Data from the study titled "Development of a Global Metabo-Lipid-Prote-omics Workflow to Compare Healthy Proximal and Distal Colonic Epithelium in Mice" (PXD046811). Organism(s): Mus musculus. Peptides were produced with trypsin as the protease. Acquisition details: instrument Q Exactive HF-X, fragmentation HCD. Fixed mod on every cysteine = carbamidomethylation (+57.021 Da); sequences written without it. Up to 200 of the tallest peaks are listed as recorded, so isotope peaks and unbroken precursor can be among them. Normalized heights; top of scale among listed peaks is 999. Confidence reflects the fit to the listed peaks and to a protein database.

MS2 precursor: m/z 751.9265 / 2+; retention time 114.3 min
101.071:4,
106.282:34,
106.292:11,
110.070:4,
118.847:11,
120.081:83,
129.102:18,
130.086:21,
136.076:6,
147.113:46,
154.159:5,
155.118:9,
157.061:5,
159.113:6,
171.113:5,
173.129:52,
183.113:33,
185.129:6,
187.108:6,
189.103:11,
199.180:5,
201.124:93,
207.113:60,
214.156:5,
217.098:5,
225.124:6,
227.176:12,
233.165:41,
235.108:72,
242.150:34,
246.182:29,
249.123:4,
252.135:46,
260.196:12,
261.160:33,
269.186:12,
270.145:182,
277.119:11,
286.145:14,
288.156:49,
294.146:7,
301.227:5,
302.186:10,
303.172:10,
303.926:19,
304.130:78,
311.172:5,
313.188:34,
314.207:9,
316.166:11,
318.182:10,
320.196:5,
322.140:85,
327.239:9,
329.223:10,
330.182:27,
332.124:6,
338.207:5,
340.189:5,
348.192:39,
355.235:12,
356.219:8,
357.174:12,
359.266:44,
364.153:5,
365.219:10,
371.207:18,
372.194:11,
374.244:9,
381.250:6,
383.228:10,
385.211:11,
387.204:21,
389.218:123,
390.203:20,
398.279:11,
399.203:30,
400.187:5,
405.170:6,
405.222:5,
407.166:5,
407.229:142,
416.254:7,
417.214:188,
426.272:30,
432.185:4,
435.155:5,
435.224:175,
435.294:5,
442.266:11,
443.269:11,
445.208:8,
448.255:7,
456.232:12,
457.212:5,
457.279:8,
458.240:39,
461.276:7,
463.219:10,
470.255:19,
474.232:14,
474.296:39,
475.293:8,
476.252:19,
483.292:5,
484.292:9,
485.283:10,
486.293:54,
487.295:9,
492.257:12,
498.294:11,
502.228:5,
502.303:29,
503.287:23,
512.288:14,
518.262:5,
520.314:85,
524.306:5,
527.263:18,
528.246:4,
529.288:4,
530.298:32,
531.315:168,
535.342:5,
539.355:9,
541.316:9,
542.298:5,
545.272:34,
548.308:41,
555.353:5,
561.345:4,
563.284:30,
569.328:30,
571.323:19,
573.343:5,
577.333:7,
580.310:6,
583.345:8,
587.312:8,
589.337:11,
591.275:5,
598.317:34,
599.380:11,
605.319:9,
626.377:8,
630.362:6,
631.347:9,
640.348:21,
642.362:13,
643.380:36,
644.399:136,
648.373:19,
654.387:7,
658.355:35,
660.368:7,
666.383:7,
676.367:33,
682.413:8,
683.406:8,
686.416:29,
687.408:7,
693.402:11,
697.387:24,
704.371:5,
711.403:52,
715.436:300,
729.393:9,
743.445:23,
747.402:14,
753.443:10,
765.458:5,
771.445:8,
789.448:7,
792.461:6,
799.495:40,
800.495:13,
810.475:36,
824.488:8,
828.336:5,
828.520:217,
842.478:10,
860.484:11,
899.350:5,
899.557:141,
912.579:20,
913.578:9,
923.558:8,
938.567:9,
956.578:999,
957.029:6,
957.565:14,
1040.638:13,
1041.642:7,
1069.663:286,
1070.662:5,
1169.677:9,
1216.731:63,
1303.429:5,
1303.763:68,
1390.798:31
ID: VSFEQILSLPELK, high, 90%
Elemental formula: C70H115N15O21
Precursor error: -0.5 ppm
Bond coverage: 10 of 12
Protein: Calcium and integrin-binding protein 1 (Cib1, Q9Z0F4)
Location: 53-65
Organism: Mus musculus
Measured neutral mass: 1501.838 Da
Assignments:
* 101.071 = imm. Q
* 120.081 = imm. F
* 129.102 = y1-H2O
* 130.086 = y1-NH3
* 147.113 = y1
* 159.113 = a2
* 187.108 = b2
* 260.196 = y2
* 316.166 = b3-H2O
* 445.208 = b4-H2O
* 463.219 = b4
* 486.293 = y4
* 487.295 = y4 13C
* 563.284 = a5
* 591.275 = b5
* 599.380 = y5
* 686.416 = y6
* 799.495 = y7
* 800.495 = y7 13C
* 912.579 = y8
* 913.578 = y8 13C
* 1040.638 = y9
* 1041.642 = y9 13C
* 1169.677 = y10
Apparently also in the isolation window: LSSFIGAIAIGDLVK (2+), giving b2 201.124, y2 246.182, b3 288.156, y3 359.266, b4 435.224, y4 474.296, y5 531.315, b5 548.308, y6 644.399, b7 676.367, y7 715.436, b8 789.448, y8 828.520, b9 860.484, y9 899.557, y10 956.578, y11 1069.663, y12 1216.731, y13 1303.763, y14 1390.798